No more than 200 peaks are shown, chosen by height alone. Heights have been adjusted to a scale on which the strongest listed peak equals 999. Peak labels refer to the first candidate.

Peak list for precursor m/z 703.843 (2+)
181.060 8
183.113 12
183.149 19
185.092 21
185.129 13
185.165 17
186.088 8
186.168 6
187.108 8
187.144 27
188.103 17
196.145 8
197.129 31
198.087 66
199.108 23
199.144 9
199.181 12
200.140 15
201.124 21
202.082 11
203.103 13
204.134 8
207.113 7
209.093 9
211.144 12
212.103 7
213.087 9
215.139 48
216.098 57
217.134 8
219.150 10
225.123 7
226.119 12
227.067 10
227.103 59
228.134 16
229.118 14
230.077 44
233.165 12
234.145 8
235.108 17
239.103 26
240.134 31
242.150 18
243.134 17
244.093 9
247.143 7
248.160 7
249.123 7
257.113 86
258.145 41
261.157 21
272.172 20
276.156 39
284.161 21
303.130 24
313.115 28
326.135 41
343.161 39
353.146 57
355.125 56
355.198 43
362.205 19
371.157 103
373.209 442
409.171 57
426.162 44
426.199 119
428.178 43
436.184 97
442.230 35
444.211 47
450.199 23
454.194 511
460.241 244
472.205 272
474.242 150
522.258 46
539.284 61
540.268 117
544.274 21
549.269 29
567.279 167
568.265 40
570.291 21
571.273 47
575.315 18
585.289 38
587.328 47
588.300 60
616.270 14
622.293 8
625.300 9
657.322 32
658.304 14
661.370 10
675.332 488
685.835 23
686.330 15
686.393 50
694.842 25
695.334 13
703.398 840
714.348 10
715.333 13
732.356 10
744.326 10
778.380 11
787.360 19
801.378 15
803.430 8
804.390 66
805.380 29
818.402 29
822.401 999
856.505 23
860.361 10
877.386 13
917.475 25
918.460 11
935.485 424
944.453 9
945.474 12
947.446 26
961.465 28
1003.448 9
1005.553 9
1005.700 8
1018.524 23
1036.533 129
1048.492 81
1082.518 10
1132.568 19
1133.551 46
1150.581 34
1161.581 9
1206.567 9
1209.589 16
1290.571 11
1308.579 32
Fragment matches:
276.156 → y2 +EK
373.209 → y3 +P
460.241 → y4 +S
588.300 → y5 +Q
675.332 → y6 +S
822.401 → y7 +F
935.485 → y8 +L
1036.533 → y9 +T
1150.581 → y10 +N
257.113 → b2 +[+27.9949]-LD
371.157 → b3 +N
472.205 → b4 +T
585.289 → b5 +L
732.356 → b6 +F
947.446 → b8 +SQ
258.145 → y2-H2O
355.198 → y3-H2O
442.230 → y4-H2O
570.291 → y5-H2O
571.273 → y5-NH3
657.322 → y6-H2O
658.304 → y6-NH3
804.390 → y7-H2O
805.380 → y7-NH3
917.475 → y8-H2O
918.460 → y8-NH3
1018.524 → y9-H2O
1132.568 → y10-H2O
1133.551 → y10-NH3
239.103 → b2-H2O
353.146 → b3-H2O
454.194 → b4-H2O
567.279 → b5-H2O
568.265 → b5-NH3
714.348 → b6-H2O
715.333 → b6-NH3
801.378 → b7-H2O
229.118 → a2
343.161 → a3
444.211 → a4
694.842 → p-H2O²⁺
695.334 → p-NH3²⁺
185.092 → internal SP
187.144 → internal TL-CO
188.103 → internal NT-CO
197.129 → internal TL-H2O
198.087 → internal NT-H2O
199.108 → internal PE-CO
202.082 → internal DN-CO
207.113 → internal FS-CO
209.093 → internal PE-H2O
215.139 → internal TL
216.098 → internal NT
227.103 → internal PE
230.077 → internal DN
235.108 → internal FS
303.130 → internal SQS
362.205 → internal TLF
450.199 → internal FSQS
Suggested sequence: [+27.9949]-LDNTLFSQSPEK
Match probability: 0.85
PTMs: formylation on the N-terminus
Monoisotopic mass: 1405.6725 Da
Taxon: Saccharomyces cerevisiae
Order not shown by the fragments: L1-D2, E11-K12

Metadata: Sample source (organism): Saccharomyces cerevisiae. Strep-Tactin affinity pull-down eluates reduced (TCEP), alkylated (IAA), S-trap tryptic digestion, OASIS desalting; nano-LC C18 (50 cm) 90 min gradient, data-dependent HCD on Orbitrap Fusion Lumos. Sample conditions: material: affinity pull-down eluate. The sample was digested using trypsin. Measured on Orbitrap Fusion Lumos. Peaks come from MaxQuant's processed lists, in which most multiply charged fragments are given as 1+.